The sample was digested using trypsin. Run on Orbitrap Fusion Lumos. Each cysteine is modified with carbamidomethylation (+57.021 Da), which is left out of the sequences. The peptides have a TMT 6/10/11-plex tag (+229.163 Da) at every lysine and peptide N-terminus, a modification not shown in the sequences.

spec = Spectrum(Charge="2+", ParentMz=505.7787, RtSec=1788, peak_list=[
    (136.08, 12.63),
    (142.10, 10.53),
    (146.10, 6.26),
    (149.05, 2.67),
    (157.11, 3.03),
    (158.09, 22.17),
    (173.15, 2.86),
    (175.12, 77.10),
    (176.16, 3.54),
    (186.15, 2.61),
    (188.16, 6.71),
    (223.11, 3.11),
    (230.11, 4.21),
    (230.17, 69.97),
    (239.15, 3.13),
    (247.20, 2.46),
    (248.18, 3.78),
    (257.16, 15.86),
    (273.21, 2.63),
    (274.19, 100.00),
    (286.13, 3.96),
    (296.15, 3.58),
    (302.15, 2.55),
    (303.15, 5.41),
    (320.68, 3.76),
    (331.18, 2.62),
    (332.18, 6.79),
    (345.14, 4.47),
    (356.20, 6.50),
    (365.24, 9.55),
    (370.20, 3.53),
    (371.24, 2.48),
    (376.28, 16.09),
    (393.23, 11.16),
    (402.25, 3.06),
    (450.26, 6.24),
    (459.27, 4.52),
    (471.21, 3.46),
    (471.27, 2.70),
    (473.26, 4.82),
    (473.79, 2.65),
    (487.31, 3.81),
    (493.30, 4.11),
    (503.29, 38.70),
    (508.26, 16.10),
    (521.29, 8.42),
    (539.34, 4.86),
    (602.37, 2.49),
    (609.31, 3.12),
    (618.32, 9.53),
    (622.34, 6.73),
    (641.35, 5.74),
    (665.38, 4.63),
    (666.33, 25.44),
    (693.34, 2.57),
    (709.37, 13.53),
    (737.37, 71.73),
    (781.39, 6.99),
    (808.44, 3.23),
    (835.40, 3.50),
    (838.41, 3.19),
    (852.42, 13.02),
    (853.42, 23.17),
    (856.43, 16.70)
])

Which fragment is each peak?
136.08 Y immonium | 157.11 y1-H2O | 158.09 y1-NH3 | 175.12 y1 | 230.11 TGA internal | 230.17 intact tag | 257.16 y2-NH3 | 274.19 y2 | 345.14 DTGA internal | 365.24 a1 | 393.23 b1 | 402.25 y4 | 503.29 y5 | 508.26 b2 | 609.31 b3 | 618.32 y6 | 666.33 b4 | 709.37 a5 | 737.37 b5

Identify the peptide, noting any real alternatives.
YDTGAVR
Confidence: good

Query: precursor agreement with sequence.
Calculation gives m/z 505.7771, hence an error of +3.3 ppm.

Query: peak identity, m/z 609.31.
Ion: b3. m/z: 609.31. Corresponds to the first 3 residues (YDT), charge 1+.

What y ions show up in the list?
y1, y2, y4, y5 and y6.

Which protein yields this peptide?
E3 SUMO-protein ligase RanBP2 (Ranbp2, Q9ERU9), residues 422 to 428.